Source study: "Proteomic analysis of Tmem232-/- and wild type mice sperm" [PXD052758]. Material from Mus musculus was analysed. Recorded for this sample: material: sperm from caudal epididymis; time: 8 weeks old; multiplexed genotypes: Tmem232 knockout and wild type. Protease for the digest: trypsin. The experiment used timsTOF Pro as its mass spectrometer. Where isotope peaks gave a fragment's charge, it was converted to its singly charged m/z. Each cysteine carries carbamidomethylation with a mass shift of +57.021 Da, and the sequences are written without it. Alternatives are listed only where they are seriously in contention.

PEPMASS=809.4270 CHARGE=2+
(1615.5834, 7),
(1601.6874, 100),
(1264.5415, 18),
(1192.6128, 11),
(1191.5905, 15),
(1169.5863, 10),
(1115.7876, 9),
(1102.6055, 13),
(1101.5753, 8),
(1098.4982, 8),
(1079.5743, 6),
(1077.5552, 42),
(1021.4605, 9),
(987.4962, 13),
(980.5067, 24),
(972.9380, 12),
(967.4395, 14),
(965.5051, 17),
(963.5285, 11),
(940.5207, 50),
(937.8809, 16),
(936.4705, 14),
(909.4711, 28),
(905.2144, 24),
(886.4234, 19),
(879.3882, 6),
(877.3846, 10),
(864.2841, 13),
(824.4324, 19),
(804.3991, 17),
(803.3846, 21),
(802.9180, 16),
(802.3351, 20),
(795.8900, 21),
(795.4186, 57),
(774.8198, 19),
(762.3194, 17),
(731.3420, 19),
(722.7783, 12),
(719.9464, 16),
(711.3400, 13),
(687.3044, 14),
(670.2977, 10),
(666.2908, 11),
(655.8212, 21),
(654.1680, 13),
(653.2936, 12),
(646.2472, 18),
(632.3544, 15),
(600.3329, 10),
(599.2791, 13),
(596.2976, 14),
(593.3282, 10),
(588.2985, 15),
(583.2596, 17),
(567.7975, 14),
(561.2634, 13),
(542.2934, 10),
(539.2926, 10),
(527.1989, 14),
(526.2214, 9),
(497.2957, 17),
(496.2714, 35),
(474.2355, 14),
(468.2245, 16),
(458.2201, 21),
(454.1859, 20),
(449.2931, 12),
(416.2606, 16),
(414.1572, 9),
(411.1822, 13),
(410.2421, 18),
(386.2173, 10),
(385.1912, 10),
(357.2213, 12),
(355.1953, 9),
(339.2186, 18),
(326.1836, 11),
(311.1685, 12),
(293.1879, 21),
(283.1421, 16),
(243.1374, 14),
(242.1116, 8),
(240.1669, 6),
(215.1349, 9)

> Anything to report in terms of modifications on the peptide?
No, none.

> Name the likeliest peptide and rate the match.
ELLANPANYPSTVTK
P(correct): 99%
Close rivals: none found

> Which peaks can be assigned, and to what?
795.42 = y7, 1077.56 = y10, 909.47 = y8, 980.51 = y9, 1191.59 = y11, 632.35 = y6, 243.14 = b2, 596.30 = y11 2+, 539.29 = y10 2+, 215.13 = a2